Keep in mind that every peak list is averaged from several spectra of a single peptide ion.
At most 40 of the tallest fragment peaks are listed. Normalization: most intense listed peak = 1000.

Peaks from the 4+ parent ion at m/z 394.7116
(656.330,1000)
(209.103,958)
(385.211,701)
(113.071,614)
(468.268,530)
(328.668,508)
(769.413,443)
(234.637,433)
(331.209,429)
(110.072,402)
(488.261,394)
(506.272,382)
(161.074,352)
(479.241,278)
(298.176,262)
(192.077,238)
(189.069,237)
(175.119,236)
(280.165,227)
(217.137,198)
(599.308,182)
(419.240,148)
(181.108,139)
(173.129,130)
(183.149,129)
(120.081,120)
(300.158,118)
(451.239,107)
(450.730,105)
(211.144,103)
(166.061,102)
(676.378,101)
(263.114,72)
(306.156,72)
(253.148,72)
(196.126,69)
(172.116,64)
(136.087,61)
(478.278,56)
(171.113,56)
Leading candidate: AHPLSLGMLGMHGVR
Assignment confidence: 99%
Modifications: none | Elemental formula: C68H114N22O17S2 | Calculated mass: 1574.8174 Da | Residues the ladder does not order: A1-H2, G13-V14
Peak assignments:
  110.072 imm H
  161.074 GM-CO internal
  171.113 LG internal
  175.119 y1
  181.108 a2
  183.149 PL-CO internal
  189.069 GM internal
  209.103 b2
  211.144 PL internal
  234.637 y4++
  280.165 PLS-H2O internal
  298.176 PLS internal
  300.158 y5++
  306.156 b3
  328.668 y6++
  331.209 y3
  385.211 y7++
  419.240 b4
  450.730 y8++
  451.239 y4-NH3
  468.268 y4
  478.278 a5
  479.241 y9++
  488.261 b5-H2O
  506.272 b5
  599.308 y5
  656.330 y6
  676.378 b7
  769.413 y7

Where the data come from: Sample origin: Escherichia coli. Fragmentation technique: HCD.